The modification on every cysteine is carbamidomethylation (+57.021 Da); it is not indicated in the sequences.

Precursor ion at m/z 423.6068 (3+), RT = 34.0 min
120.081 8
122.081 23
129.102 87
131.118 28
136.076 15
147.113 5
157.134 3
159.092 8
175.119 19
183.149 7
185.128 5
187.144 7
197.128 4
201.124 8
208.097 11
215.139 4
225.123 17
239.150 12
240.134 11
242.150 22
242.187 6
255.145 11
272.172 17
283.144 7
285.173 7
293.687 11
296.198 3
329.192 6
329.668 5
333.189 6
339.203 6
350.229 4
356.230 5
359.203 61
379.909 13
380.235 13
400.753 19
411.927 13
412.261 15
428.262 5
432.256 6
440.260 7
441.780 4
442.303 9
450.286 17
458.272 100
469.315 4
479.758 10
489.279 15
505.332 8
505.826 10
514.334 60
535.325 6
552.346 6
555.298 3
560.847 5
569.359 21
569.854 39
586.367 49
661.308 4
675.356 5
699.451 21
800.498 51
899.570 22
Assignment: LQKVTLKVSPR (very high)
Share of listed intensity explained: 63%
Source protein: Low density lipoprotein receptor adapter protein 1 (LDLRAP1, Q5SW96)
Residues: 85-95
Order taken from the database: L1-Q2
Ions assigned: [(458.272, "y4"), (359.203, "y3"), (514.334, "y9 2+"), (800.498, "y7"), (586.367, "y5"), (569.854, "y10-NH3 2+"), (242.150, "b2"), (899.570, "y8"), (569.359, "y10-H2O 2+"), (699.451, "y6"), (400.753, "y7 2+"), (175.119, "y1"), (450.286, "y8 2+"), (225.123, "b2-NH3"), (272.172, "y2"), (293.687, "y5 2+"), (255.145, "y2-NH3"), (505.826, "y9-NH3 2+"), (442.303, "int. KVTL"), (505.332, "y9-H2O 2+"), (201.124, "int. VT"), (440.260, "y4-H2O"), (187.144, "int. TL-CO"), (285.173, "y5-NH3 2+"), (552.346, "b5-H2O"), (242.187, "int. LK"), (356.230, "int. QKV"), (197.128, "int. TL-H2O"), (215.139, "int. TL"), (469.315, "b4"), (350.229, "y6 2+")]

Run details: This one is from Homo sapiens. Protease for the digest: trypsin. For these spectra the fragmentation method was HCD.